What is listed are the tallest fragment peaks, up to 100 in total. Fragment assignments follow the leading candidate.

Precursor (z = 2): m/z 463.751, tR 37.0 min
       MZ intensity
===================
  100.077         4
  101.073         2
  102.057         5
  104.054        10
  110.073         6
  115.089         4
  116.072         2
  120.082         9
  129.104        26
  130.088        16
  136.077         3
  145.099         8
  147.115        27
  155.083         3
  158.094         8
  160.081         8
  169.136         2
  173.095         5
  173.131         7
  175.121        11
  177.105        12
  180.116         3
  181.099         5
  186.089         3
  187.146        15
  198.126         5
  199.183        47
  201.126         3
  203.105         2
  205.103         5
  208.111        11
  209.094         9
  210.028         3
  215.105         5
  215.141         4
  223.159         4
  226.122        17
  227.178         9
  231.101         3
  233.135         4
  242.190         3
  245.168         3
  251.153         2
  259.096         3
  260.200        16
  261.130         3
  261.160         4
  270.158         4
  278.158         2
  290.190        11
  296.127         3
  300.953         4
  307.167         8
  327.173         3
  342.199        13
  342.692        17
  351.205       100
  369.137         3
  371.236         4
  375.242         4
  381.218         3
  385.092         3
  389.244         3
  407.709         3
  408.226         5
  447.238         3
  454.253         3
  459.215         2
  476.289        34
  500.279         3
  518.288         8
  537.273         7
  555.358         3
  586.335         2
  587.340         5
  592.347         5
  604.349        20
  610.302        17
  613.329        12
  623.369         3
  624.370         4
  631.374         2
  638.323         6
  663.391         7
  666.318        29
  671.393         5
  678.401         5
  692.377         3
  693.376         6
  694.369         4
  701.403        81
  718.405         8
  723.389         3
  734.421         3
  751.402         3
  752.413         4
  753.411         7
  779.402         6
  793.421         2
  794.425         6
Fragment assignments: 101.073 = immonium Q, 102.057 = immonium E, 129.104 = y1-H2O, 130.088 = y1-NH3, 147.115 = y1, 181.099 = a2, 209.094 = b2, 242.190 = y2-H2O, 260.200 = y2, 296.127 = b3, 371.236 = y3-H2O, 389.244 = y3, 500.279 = y4-H2O, 518.288 = y4, 631.374 = y5, 718.405 = y6
Proposed peptide: [-17.0265]-QPSLEEIK, probability 0.90
Modified residues: cyclisation to pyroglutamate on the N-terminus; Molecular formula: C41H67N9O15; Theoretical neutral mass: 925.4757 Da; Intensity explained: 16%; Cleavages seen: 6 of 7; Stretches of unproven order: Q1-P2

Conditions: Experimental condition: material: bacterial cells; medium: meat simulation medium; time: exponential growth phase. Enzyme: trypsin. Instrument = Q Exactive HF-X; fragmentation = HCD.